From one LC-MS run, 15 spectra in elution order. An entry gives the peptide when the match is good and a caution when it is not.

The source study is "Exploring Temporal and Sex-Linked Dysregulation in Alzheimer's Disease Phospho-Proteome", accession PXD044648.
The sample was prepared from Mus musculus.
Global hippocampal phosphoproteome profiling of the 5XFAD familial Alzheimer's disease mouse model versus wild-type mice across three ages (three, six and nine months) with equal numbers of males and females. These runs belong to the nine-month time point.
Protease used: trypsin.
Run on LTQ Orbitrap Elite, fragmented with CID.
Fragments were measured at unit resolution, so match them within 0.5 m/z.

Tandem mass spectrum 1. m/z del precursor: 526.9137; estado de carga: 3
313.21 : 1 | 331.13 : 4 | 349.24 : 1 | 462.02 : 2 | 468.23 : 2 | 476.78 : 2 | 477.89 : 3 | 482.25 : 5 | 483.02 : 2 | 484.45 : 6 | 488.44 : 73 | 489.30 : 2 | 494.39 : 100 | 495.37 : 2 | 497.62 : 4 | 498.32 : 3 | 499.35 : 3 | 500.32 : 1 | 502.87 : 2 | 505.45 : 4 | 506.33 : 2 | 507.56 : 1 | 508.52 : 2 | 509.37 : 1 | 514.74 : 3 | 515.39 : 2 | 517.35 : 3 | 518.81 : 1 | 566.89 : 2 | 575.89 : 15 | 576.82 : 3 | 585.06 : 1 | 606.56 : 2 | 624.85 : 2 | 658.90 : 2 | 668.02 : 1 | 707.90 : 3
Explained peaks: y3 +PSK (331.13) | b11-H3PO4²⁺ (575.89) | precursor-H3PO4³⁺ (494.39)
ID: RRPESAPAESS[Phospho]PSK [90%]; alternatively RRPESAPAES[Phospho]SPSK [5%]
The site of the modification is ambiguous.

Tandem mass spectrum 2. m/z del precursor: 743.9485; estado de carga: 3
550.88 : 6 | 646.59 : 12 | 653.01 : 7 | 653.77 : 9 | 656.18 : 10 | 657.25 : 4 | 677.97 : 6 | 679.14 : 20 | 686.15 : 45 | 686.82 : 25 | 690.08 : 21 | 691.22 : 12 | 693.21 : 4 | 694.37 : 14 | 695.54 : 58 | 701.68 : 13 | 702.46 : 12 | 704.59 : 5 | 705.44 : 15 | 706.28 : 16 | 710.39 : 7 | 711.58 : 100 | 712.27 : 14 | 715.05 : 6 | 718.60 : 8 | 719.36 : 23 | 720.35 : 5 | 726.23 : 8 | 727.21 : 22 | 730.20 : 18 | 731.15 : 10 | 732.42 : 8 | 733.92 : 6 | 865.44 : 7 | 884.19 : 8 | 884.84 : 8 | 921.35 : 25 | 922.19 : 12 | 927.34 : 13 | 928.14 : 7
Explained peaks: y6 (730.20) | b17³⁺ (686.15) | b6-H3PO4 (656.18) | b12-H3PO4²⁺ (701.68) | y12-H3PO4²⁺ or y11²⁺ (690.08) | precursor-H3PO4³⁺ (711.58) | b6-H3PO4 isotope (657.25) | y6 isotope (731.15)
ID: S[Phospho]SHC[Carbamidomethyl]DSPPRSQT[Phospho]PQDTNR [15%]; alternatively SS[Phospho]HC[Carbamidomethyl]DSPPRSQT[Phospho]PQDTNR [10%]; alternatively SSHC[Carbamidomethyl]DS[Phospho]PPRSQT[Phospho]PQDTNR [10%]
The site of the modification is ambiguous.

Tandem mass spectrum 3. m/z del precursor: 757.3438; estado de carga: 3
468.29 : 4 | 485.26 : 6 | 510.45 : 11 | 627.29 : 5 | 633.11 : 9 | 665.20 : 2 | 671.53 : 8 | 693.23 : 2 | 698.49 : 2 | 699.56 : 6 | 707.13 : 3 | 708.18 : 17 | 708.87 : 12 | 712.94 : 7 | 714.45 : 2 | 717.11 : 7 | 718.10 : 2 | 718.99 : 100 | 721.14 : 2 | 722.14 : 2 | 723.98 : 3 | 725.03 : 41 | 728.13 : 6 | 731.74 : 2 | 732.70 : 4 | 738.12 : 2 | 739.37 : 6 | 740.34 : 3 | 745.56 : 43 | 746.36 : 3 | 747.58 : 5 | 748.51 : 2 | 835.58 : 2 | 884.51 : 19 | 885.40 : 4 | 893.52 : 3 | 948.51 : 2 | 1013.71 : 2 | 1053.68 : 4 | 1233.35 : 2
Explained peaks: y4 (485.26) | y9²⁺ (510.45) | y13²⁺ (717.11) | y17³⁺ (671.53) | b15²⁺ (893.52) | y13-H2O²⁺ (708.18) | b10-H2O (1233.35) | b15-H2O²⁺ (884.51) | b18-H3PO4²⁺ (1013.71) | precursor-H3PO4³⁺ (725.03)
ID: EEDC[Carbamidomethyl]HS[Phospho]PTSKPPKPDQPLK [75%]; alternatively EEDC[Carbamidomethyl]HSPTS[Phospho]KPPKPDQPLK [15%]; alternatively EEDC[Carbamidomethyl]HSPT[Phospho]SKPPKPDQPLK [10%]
The site of the modification is ambiguous.

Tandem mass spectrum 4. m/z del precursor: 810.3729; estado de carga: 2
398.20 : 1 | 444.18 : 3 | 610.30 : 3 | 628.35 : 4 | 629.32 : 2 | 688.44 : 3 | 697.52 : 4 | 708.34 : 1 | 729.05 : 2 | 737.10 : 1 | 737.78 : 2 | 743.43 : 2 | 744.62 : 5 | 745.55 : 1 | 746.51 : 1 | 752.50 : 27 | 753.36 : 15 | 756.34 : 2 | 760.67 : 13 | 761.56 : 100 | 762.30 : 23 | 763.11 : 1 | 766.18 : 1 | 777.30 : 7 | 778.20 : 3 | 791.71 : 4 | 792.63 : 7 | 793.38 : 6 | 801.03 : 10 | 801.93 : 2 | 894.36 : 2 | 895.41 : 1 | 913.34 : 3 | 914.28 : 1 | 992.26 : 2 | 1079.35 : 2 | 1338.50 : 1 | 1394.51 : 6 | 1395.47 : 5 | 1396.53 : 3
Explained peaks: none
ID: unassigned

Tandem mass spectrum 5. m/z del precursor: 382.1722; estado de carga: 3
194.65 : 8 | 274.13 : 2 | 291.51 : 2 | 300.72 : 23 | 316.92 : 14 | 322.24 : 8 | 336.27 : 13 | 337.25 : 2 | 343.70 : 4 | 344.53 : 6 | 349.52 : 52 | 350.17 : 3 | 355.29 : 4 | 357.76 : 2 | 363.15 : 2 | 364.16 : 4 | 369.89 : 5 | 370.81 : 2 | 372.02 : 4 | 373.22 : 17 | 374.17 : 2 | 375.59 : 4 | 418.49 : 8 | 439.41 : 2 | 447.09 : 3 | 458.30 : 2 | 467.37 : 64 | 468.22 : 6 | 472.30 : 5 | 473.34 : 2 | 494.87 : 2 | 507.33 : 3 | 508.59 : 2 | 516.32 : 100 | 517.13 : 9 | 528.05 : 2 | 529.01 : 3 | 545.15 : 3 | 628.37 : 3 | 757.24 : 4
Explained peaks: y5²⁺ (300.72) | y8²⁺ +PS[Phospho]S[Phospho] (516.32) | b4 (545.15) | b6 +PD (757.24) | b4-H3PO4 (447.09) | a3 (350.17) | y8-H3PO4²⁺ or y7²⁺ (467.37) | precursor-H3PO4³⁺ (349.52)
ID: IPS[Phospho]S[Phospho]PDLKK [90%]

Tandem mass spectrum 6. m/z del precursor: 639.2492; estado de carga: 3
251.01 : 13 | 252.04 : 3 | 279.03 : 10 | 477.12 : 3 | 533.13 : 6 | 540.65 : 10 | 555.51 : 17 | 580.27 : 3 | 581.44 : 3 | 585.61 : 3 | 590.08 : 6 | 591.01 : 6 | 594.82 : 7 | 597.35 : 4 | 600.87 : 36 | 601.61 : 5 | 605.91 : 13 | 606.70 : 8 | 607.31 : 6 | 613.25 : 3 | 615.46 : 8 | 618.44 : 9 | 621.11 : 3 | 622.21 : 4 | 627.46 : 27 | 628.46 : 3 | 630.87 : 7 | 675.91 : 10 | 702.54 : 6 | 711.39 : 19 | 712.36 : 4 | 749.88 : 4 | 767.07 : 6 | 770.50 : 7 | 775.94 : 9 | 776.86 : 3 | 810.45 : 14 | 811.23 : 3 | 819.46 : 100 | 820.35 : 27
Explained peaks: y5 (613.25) | y8²⁺ +S[Phospho]ER (533.13) | y10²⁺ +GL (618.44) | y11²⁺ +D (675.91) | y12²⁺ +A (711.39) | y13²⁺ +E (775.94) | y14²⁺ +S (819.46) | y15³⁺ +Y (600.87) | b2 +DY (279.03) | y14-H3PO4²⁺ (770.50) | y14-H2O²⁺ (810.45) | b4-H2O (477.12) | a2 (251.01) | y9-H3PO4²⁺ or y14-H2O³⁺ (540.65)
ID: DYSEADGLS[Phospho]ERTT[Phospho]PSK [35%]; alternatively DYSEADGLS[Phospho]ERTTPS[Phospho]K [25%]; alternatively DYSEADGLSERTT[Phospho]PS[Phospho]K [15%]; alternatively DYSEADGLSERT[Phospho]T[Phospho]PSK [5%]
The site of the modification is ambiguous.

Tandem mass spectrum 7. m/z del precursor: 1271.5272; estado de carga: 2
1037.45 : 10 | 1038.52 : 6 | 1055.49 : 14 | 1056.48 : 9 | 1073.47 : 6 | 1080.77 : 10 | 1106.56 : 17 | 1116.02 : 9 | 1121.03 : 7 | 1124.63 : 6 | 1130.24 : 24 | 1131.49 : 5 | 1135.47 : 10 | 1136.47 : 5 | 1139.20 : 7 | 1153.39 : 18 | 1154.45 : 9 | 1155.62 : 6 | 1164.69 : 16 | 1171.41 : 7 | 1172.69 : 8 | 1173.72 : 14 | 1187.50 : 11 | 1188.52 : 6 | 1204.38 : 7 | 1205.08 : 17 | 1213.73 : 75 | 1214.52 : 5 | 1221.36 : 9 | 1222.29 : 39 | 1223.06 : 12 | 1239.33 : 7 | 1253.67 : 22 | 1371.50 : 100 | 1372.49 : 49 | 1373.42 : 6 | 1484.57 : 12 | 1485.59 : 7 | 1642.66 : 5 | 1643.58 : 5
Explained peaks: y10 (1130.24) | y11 +G (1187.50) | y13 +PS (1371.50) | y14 +L (1484.57) | y16 +GT (1642.66) | y21²⁺ (1121.03) | y22²⁺ +S (1164.69) | b11 (1171.41) | b11-H3PO4 (1073.47) | b11-H2O (1153.39) | precursor-H3PO4²⁺ (1222.29) | y11 isotope (1188.52) | y13 isotope (1372.49) | y14 isotope (1485.59) | y16 isotope (1643.58)
ID: TLSQSS[Phospho]ESGTLPSGPPGHTM[Oxidation]EVSC[Carbamidomethyl] [30%]; alternatively TLSQSSES[Phospho]GTLPSGPPGHTM[Oxidation]EVSC[Carbamidomethyl] [25%]; alternatively TLSQS[Phospho]SESGTLPSGPPGHTM[Oxidation]EVSC[Carbamidomethyl] [20%]; alternatively TLS[Phospho]QSSESGTLPSGPPGHTM[Oxidation]EVSC[Carbamidomethyl] [10%]
The site of the modification is ambiguous.

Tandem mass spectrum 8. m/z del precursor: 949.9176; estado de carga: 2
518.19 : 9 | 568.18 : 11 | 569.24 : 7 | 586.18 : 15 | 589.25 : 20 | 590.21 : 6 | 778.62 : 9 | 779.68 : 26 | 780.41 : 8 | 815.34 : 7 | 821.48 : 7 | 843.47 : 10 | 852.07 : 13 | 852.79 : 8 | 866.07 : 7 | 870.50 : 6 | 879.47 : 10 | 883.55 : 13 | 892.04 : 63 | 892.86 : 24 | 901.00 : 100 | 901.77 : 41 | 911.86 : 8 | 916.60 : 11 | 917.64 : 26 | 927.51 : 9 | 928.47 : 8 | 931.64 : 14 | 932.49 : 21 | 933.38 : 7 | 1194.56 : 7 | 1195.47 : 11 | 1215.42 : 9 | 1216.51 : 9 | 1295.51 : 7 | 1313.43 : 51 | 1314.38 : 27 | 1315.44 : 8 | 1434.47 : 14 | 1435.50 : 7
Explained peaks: y8 (927.51) | y11 +TTS (1216.51) | y12 +P (1313.43) | b5 (586.18) | y12-H3PO4 (1215.42) | y12-H2O (1295.51) | b5-H2O (568.18) | precursor-H3PO4²⁺ (901.00) | y12 isotope (1314.38)
ID: WGQTLPTTSS[Phospho]TDEGNPK [40%]; alternatively WGQTLPTTSST[Phospho]DEGNPK [20%]; alternatively WGQTLPTTS[Phospho]STDEGNPK [20%]; alternatively WGQTLPTT[Phospho]SSTDEGNPK [5%]
The site of the modification is ambiguous.

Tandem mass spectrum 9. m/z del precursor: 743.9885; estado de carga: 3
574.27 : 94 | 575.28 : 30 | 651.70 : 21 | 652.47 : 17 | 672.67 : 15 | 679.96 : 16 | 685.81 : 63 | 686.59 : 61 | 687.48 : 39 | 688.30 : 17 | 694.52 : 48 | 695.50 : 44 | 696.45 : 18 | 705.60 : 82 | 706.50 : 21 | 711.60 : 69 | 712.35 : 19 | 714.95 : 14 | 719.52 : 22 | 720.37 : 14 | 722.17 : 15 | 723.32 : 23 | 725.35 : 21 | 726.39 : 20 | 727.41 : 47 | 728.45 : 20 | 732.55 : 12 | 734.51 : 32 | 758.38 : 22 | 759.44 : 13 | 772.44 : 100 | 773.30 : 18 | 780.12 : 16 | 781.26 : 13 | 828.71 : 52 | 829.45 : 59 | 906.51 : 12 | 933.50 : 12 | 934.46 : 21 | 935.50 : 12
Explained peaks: y5 (574.27) | y7 +AI (758.38) | y12²⁺ (694.52) | b14²⁺ (772.44) | b14-H3PO4²⁺ (723.32) | b15-H3PO4²⁺ (780.12) | b15²⁺ or b16-H3PO4²⁺ (828.71) | precursor-H3PO4³⁺ (711.60) | y7 isotope (759.44)
ID: AEEAAQENAS[Phospho]DYLAIPSENK [80%]; alternatively AEEAAQENASDY[Phospho]LAIPSENK [10%]
The site of the modification is ambiguous.

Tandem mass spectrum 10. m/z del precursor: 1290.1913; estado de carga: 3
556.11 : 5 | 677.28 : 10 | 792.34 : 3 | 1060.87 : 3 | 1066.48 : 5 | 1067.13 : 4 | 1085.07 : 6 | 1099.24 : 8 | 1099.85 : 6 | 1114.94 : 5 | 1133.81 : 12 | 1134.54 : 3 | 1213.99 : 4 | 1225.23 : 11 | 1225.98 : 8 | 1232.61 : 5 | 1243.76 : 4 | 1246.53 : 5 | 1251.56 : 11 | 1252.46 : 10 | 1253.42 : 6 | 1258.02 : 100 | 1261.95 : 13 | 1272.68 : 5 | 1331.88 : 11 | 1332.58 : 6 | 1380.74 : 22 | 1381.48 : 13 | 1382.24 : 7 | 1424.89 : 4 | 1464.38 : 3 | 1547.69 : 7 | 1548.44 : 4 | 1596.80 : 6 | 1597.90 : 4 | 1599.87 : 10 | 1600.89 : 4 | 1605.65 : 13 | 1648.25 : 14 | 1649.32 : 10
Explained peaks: y5 (677.28) | y6 +D (792.34) | y22²⁺ (1380.74) | y23²⁺ +S[Phospho] (1464.38) | y26²⁺ +EAA (1599.87) | y27²⁺ +P (1648.25) | b5-H2O (556.11) | b27-H3PO4²⁺ (1547.69) | y16²⁺ or y27³⁺ (1099.24) | y22-H3PO4²⁺ or y21²⁺ (1331.88) | precursor-H3PO4³⁺ (1258.02)
ID: [Acetyl]-SEDTVPEAAS[Phospho]PPPSQGQHYFDRFS[Phospho]EDDPEYLR [60%]; alternatively [Acetyl]-SEDTVPEAAS[Phospho]PPPS[Phospho]QGQHYFDRFSEDDPEYLR [15%]; alternatively [Acetyl]-SEDTVPEAAS[Phospho]PPPSQGQHY[Phospho]FDRFSEDDPEYLR [10%]
The site of the modification is ambiguous.

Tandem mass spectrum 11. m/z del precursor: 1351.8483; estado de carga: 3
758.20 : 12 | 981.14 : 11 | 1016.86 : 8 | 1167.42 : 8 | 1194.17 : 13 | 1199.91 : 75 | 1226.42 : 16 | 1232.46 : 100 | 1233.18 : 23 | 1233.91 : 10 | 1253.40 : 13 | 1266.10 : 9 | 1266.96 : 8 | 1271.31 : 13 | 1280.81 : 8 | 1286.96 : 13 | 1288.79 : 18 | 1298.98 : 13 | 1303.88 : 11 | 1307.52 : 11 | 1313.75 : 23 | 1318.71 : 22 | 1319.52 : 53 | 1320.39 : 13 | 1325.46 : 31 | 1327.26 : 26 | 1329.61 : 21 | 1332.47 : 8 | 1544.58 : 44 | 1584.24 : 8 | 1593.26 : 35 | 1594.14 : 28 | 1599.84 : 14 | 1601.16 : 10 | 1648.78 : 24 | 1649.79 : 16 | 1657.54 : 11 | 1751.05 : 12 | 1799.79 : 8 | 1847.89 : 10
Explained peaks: y17²⁺ (1016.86) | y25²⁺ (1544.58) | y26²⁺ +P (1593.26) | y29²⁺ +SVE (1751.05) | y30³⁺ +P (1199.91) | y31²⁺ +P (1847.89) | y31³⁺ (1232.46) | y32³⁺ +T (1266.10) | y26-H2O²⁺ (1584.24) | y27-H2O²⁺ (1648.78) | b23-NH3²⁺ (1332.47) | y16²⁺ or y24-H2O³⁺ (981.14) | y30-H3PO4³⁺ or y29³⁺ (1167.42) | y27²⁺ or y13-H2O (1657.54) | precursor-H3PO4³⁺ (1319.52)
ID: EETPPSVEPEEEEDT[Phospho]EDAGLDDWEAMAS[Phospho]DEEREK [30%]; alternatively EETPPS[Phospho]VEPEEEEDTEDAGLDDWEAMAS[Phospho]DEEREK [10%]; alternatively EET[Phospho]PPSVEPEEEEDTEDAGLDDWEAMAS[Phospho]DEEREK [10%]; alternatively KSVQEGEPTC[Carbamidomethyl]C[Carbamidomethyl]FYC[Carbamidomethyl]TPC[Carbamidomethyl]ADNEISNET[Phospho]DMDEC[Carbamidomethyl]VK [5%]

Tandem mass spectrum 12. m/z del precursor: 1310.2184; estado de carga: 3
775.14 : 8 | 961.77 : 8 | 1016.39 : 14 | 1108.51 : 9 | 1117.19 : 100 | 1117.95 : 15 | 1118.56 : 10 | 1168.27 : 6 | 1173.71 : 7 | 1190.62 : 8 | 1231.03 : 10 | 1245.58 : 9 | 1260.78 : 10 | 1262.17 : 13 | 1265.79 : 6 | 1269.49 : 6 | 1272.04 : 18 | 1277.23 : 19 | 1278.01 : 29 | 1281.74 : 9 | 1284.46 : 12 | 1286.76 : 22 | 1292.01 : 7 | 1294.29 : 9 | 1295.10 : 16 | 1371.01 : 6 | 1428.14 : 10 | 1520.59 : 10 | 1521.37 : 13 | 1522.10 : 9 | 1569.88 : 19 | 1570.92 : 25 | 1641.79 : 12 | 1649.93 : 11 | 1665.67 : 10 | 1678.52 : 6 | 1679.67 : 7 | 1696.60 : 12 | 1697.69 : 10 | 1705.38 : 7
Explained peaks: y9 (1016.39) | y14²⁺ (775.14) | y17²⁺ +DEE (961.77) | y20²⁺ +PDV (1117.19) | y21²⁺ +I (1173.71) | y22²⁺ +N (1231.03) | y24²⁺ +S[Phospho]L (1371.01) | y25²⁺ +D (1428.14) | y28²⁺ +PDA (1569.88) | y29²⁺ +C[Carbamidomethyl] (1649.93) | y34³⁺ (1272.04) | b15 (1696.60) | y30-H2O²⁺ (1705.38) | y27²⁺ or b28-H3PO4²⁺ (1521.37) | b15 isotope (1697.69)
ID: DAESVEC[Carbamidomethyl]PDADS[Phospho]LNIPDVDEEGFSIKPEANQNDTK [85%]

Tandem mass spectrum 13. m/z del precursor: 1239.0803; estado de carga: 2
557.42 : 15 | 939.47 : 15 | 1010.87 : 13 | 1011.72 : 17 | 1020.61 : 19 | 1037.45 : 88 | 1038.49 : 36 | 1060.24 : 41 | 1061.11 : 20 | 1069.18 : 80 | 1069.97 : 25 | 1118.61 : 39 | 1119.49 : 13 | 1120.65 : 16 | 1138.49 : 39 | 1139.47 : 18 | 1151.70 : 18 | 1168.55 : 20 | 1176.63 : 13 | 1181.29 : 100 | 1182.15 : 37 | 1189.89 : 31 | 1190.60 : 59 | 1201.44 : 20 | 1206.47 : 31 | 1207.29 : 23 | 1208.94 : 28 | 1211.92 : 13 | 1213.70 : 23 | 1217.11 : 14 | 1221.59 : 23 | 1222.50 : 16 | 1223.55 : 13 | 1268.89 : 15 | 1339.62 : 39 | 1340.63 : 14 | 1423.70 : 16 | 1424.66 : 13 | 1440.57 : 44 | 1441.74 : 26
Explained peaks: y5 (557.42) | y9 (1037.45) | y10 +T (1138.49) | y19²⁺ (1069.18) | y20²⁺ +V (1118.61) | b12 (1339.62) | b13 +T (1440.57) | y9-H3PO4 (939.47) | b13-NH3 (1423.70) | precursor-H3PO4²⁺ (1189.89) | y9 isotope (1038.49) | y10 isotope (1139.47) | b12 isotope (1340.63) | b13-NH3 isotope (1424.66) | b13 isotope (1441.74)
ID: LQVPTPEEMSNLTPESS[Phospho]PELAK [70%]; alternatively LQVPTPEEMSNLTPES[Phospho]SPELAK [20%]
The site of the modification is ambiguous.

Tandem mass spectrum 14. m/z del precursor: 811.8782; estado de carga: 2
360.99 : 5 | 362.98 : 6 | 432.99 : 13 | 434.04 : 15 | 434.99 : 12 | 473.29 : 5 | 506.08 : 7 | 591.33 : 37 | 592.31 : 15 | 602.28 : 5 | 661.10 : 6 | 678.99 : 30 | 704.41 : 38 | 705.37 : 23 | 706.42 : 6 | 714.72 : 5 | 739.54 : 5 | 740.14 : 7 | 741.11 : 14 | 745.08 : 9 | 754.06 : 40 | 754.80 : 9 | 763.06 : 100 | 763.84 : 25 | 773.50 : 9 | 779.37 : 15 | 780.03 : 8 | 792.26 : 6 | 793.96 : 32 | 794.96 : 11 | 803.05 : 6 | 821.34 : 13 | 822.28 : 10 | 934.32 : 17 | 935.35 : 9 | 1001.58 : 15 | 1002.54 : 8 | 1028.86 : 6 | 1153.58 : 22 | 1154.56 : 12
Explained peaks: y5 (591.33) | y6 +L (704.41) | y9 +PSI (1001.58) | y12²⁺ +STS[Phospho] (678.99) | b8-H3PO4 (821.34) | b9-H3PO4 (934.32) | precursor-H3PO4²⁺ (763.06) | precursor-H2O²⁺ (803.05) | y5 isotope (592.31) | b9-H3PO4 isotope (935.35) | y9 isotope (1002.54)
ID: S[Phospho]VSTS[Phospho]PSILPAYLK [50%]; alternatively S[Phospho]VS[Phospho]TSPSILPAYLK [15%]; alternatively S[Phospho]VST[Phospho]SPSILPAYLK [10%]; alternatively SVS[Phospho]TS[Phospho]PSILPAYLK [5%]
The site of the modification is ambiguous.

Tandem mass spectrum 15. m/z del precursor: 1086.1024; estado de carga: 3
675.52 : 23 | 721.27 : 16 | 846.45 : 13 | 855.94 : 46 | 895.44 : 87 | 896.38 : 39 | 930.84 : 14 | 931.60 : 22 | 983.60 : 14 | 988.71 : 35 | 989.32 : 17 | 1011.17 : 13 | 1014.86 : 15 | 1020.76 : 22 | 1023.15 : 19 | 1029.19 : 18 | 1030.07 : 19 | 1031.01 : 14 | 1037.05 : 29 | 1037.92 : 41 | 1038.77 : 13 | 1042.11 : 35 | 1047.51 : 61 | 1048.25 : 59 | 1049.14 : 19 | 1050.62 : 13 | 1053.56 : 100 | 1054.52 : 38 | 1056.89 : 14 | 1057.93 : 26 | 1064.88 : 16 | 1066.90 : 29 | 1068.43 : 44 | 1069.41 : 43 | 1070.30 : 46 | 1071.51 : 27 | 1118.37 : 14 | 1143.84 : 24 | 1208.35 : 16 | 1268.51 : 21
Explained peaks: y7 (721.27) | y13²⁺ (675.52) | y17²⁺ (895.44) | y18²⁺ +A (930.84) | y19²⁺ +D (988.71) | y20²⁺ +Y (1070.30) | y21²⁺ +F (1143.84) | y22²⁺ +E (1208.35) | b9 (1118.37) | b17²⁺ (1023.15) | b15-H3PO4²⁺ (855.94) | b22²⁺ or b23-H3PO4²⁺ (1268.51) | precursor-H3PO4³⁺ (1053.56)
ID: [Acetyl]-ASES[Phospho]DTEEFYDAPEDVHLGTGYPVGS[Phospho]PGK [40%]; alternatively [Acetyl]-AS[Phospho]ESDTEEFYDAPEDVHLGTGYPVGS[Phospho]PGK [35%]; alternatively [Acetyl]-ASESDT[Phospho]EEFYDAPEDVHLGTGYPVGS[Phospho]PGK [15%]
The site of the modification is ambiguous.